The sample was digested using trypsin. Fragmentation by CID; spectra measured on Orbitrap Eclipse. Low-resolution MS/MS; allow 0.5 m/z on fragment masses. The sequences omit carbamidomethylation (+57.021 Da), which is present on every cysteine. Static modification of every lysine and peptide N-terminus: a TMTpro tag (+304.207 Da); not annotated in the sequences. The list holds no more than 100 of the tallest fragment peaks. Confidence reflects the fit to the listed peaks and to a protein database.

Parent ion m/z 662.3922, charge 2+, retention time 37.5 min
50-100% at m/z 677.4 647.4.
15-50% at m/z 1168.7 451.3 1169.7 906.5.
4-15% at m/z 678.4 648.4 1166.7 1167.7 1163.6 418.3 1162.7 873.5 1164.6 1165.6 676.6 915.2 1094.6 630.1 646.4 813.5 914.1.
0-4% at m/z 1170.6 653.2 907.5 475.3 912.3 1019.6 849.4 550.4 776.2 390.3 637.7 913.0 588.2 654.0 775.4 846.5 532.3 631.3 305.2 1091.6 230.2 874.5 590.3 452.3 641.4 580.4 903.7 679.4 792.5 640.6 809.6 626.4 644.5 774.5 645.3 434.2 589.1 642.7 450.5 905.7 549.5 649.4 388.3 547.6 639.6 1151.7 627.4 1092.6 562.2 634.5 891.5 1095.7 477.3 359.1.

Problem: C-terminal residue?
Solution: Lysine, written K.

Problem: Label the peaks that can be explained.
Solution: y1+ 451.3; y3+ 677.4; y5+ 849.4; y6+ 906.5; b1+ 418.3; b2+ 475.3; b3+ 532.3; b4+ 647.4; b6+ 873.5; y4-NH3+ 775.4; a1+ 390.3; y1+ iso1 452.3; b4+ iso1 648.4; y3+ iso1 678.4; b6+ iso1 874.5; y6+ iso1 907.5

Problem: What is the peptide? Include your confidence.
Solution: LGGDPEK
Estimated confidence: 0.99
Could also be: -